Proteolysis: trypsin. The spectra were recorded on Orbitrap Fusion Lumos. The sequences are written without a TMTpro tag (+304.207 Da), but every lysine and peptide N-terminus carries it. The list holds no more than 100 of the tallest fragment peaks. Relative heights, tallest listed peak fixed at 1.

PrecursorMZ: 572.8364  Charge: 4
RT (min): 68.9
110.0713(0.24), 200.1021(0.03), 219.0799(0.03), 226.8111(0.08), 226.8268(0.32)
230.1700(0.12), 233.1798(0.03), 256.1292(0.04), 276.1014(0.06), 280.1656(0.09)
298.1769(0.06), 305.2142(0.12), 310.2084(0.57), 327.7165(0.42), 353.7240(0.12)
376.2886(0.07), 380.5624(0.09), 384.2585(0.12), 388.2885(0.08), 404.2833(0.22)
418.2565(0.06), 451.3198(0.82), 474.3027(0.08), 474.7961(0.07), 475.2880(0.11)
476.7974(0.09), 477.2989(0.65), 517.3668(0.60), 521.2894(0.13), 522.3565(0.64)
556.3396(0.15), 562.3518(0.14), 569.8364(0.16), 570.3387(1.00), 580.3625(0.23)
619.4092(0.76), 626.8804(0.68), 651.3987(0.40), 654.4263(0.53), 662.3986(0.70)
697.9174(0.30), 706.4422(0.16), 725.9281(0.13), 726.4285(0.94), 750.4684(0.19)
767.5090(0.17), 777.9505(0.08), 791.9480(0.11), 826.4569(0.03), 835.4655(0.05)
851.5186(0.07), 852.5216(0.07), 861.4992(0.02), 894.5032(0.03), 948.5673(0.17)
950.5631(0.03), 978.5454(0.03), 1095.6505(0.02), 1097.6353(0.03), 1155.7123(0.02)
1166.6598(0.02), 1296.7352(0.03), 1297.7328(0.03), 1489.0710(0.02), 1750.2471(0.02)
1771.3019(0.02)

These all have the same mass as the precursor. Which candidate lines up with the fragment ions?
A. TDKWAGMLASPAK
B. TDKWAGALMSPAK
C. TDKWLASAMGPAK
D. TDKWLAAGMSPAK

D. Matched b and y ions per candidate: 11 for A, 13 for B, 10 for C and 16 for D.

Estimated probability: 0.99
Annotation:
m/z 200.1021: internal AAG
m/z 219.0799: internal MS
m/z 256.1292: internal SPA
m/z 276.1014: internal GMS
m/z 305.2142: cleaved tag
m/z 310.2084: y3(2+)
m/z 353.7240: y4(2+)
m/z 451.3198: y1
m/z 477.2989: b3(2+)
m/z 521.2894: b2
m/z 522.3565: y2
m/z 570.3387: b4(2+)
m/z 619.4092: y3
m/z 626.8804: b5(2+)
m/z 662.3986: b6(2+)
m/z 697.9174: b7(2+)
m/z 706.4422: y4
m/z 726.4285: b8(2+)
m/z 791.9480: b9(2+)
m/z 826.4569: b10-18(2+)
m/z 835.4655: b10(2+)
m/z 894.5032: y6
Another precursor seems to contribute: VLHLPTVAEK/3 at m/z 572.36, with b2 517.3668, y2 580.3625, y3 651.3987, b3 654.4263, y4 750.4684, b4 767.5090, y5 851.5186, y6 948.5673